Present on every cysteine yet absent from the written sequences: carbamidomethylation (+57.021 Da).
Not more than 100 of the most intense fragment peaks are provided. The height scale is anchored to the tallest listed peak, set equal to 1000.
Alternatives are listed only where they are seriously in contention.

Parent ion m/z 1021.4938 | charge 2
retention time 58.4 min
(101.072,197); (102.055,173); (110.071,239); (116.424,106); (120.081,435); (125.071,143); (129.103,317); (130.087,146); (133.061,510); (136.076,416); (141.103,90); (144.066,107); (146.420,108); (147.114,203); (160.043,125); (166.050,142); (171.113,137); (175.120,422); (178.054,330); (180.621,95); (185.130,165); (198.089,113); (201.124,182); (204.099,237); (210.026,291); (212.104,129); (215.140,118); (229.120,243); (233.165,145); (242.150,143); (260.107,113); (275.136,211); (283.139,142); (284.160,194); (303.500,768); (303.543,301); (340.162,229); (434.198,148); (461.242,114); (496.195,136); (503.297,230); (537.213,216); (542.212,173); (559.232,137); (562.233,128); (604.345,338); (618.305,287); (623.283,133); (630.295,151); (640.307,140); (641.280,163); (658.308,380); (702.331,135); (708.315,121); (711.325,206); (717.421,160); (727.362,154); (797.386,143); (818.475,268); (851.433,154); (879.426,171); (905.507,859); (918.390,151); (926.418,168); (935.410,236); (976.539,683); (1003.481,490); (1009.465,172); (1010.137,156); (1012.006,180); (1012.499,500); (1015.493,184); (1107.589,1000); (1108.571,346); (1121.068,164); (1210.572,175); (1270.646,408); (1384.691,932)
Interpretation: DLTDNVNYMASTLTTQVR
How sure: 90%
Modifications: none
Chemical formula: C85H140N24O32S
Theoretical neutral mass: 2040.9786 Da
Share of listed intensity explained: 42%
Cleavages seen: 12 of 17
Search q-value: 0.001
Protein: histidine kinase (KB449_13780, A0ABT6TGS6)
Residues whose order the peaks leave open: D1-L2, T3-N5, T15-V17
What each peak is:
- Imm-Q, 101.072
- Imm-Y, 136.076
- y1, 175.120
- a2, 201.124
- internal LT, 215.140
- b2, 229.120
- y4, 503.297
- b5-NH3, 542.212
- b5, 559.232
- y5, 604.345
- b6-NH3, 641.280
- b6, 658.308
- y6, 717.421
- y7, 818.475
- y8, 905.507
- b8-NH3, 918.390
- b8, 935.410
- y9, 976.539
- prec-H2O(2+), 1012.499
- y10, 1107.589
- y11, 1270.646
- y12, 1384.691

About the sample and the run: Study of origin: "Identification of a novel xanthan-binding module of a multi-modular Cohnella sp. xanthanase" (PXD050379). In terms of species, the sample is from Cohnella sp. Experimental condition: strain: 56 VKM B-36720; genome: JAZDQE000000000; material: culture supernatant (secretome); extract: in-gel tryptic digest. The proteins underwent trypsin digestion. Spectra from Q Exactive HF, fragmentation method HCD.